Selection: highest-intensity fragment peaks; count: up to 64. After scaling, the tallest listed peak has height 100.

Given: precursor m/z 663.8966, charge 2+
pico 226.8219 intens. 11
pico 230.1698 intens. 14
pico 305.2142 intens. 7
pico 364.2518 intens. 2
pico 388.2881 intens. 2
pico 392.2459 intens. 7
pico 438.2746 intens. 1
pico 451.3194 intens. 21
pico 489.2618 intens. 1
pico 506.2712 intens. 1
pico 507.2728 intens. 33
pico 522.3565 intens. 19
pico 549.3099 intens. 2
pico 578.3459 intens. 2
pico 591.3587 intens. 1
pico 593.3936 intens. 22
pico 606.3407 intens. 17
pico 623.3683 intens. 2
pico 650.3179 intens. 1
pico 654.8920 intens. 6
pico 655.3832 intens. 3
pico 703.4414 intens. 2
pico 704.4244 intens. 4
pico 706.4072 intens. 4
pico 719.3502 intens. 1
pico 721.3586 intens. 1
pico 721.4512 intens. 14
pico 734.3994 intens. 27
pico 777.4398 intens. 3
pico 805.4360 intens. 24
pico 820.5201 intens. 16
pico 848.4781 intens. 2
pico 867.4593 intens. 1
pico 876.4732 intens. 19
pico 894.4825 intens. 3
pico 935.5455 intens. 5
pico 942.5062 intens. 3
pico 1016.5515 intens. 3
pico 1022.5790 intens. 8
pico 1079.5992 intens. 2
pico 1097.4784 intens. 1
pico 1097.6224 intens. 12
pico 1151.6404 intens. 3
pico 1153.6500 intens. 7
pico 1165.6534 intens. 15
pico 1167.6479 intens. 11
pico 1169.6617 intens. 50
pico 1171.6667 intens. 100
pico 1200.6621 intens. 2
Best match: [TMTpro]-SDVQAAK[TMTpro] 99%
Theoretical neutral mass: 1325.7800 Da
Intensity explained: 50%
Cleavages seen: 6 of 6
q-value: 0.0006
Order not fixed by the main ion series: none
Interpreted peaks: 451.32 -> y1 +K[TMTpro]; 522.36 -> y2 +A; 593.39 -> y3 +A; 721.45 -> y4 +Q; 820.52 -> y5 +V; 935.55 -> y6 +D; 392.25 -> b1 +[TMTpro]-S; 507.27 -> b2 +D; 606.34 -> b3 +V; 734.40 -> b4 +Q; 805.44 -> b5 +A; 876.47 -> b6 +A; 703.44 -> y4-H2O; 704.42 -> y4-NH3; 489.26 -> b2-H2O; 364.25 -> a1; 578.35 -> a3; 706.41 -> a4; 777.44 -> a5; 848.48 -> a6; 654.89 -> precursor-H2O^2; 655.38 -> precursor-NH3^2; 305.21 -> whole tag

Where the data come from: The proteins had been digested by trypsin. Spectra from Orbitrap Fusion Lumos.